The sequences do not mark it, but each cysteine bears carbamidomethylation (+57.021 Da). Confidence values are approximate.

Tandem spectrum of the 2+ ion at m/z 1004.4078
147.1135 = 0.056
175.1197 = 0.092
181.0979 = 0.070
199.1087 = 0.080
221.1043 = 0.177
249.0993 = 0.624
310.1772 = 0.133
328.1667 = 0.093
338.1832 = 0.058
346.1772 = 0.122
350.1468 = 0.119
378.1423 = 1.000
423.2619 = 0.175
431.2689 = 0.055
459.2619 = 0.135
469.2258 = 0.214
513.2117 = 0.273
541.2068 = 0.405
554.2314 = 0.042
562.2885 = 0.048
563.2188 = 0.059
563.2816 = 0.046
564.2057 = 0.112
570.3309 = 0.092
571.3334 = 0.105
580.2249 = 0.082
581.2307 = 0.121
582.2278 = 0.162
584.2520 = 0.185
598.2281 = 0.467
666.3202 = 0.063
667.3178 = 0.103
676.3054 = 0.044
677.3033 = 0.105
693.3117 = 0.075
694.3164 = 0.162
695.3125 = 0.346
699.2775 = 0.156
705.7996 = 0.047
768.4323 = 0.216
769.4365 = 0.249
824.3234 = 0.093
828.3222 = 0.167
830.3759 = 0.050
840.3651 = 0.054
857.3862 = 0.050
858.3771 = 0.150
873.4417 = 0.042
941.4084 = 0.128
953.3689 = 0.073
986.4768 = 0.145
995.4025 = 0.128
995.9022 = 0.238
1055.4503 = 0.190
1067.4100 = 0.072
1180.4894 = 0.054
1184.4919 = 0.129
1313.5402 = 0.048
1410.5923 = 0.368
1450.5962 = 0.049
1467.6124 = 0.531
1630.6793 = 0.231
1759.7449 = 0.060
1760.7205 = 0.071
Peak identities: 378.1423: b3+, 249.0993: b2+, 1467.6124: y12+, 598.2281: b5+, 541.2068: b4+, 1410.5923: y11+, 513.2117: a4+, 995.9022: p-NH3++, 1630.6793: y13+, 469.2258: y3+, 1055.4503: y8+, 584.2520: y4+, 221.1043: a2+, 828.3222: y6+, 699.2775: y5+, 1184.4919: y9+, 995.4025: p-H2O++, 941.4084: y7+, 350.1468: a3+, 824.3234: b7+, 175.1197: y1+, 953.3689: b8+, 1067.4100: b9+, 338.1832: y2+, 1180.4894: b10+, 1450.5962: y12-NH3+, 1313.5402: y10+, 705.7996: y11++
Suggested sequence: (pyro)-QHEYGPEENLEDDMYR 0.99
Mods: cyclisation to pyroglutamate on the N-terminus
Chemical formula: C85H118N22O33S
From protein: DNA repair protein complementing XP-A cells (XPA, P23025)
Residues: 243-258
Taxon: Homo sapiens

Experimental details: Organism of origin: Homo sapiens. Tandem mass spectra were obtained by HCD.